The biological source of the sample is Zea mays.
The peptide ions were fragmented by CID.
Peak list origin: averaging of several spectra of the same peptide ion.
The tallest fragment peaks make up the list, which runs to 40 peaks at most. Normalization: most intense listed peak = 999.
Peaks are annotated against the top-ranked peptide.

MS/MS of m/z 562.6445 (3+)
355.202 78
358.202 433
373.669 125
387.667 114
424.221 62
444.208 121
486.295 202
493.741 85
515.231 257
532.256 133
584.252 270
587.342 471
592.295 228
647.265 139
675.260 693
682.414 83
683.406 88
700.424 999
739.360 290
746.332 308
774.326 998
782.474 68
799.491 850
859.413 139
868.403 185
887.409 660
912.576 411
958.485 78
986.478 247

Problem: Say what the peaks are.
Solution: 355.202 b3; 358.202 y3; 387.667 b6^2+; 444.208 b7^2+; 486.295 y4; 493.741 b8^2+; 515.231 b4; 587.342 y5; 592.295 b10-NH3^2+; 647.265 a5; 675.260 b5; 682.414 y6-H2O; 700.424 y6; 746.332 a6; 774.326 b6; 799.491 y7; 859.413 a7; 887.409 b7; 912.576 y8; 958.485 a8; 986.478 b8

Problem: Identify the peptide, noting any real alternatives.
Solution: RPTC[Carbamidomethyl]C[Carbamidomethyl]VLVLTKPNK, probability 0.99

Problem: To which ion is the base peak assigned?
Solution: Ion y6 is the peak at m/z 700.424: the last 6 residues (LTKPNK), charge 1+.

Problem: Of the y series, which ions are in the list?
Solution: y3, y4, y5, y6, y7 and y8.

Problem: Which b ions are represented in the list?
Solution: b3, b4, b5, b6, b7 and b8.

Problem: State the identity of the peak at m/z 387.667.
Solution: m/z 387.667 corresponds to b6^2+, i.e. the first 6 residues (RPTCCV), charge 2+.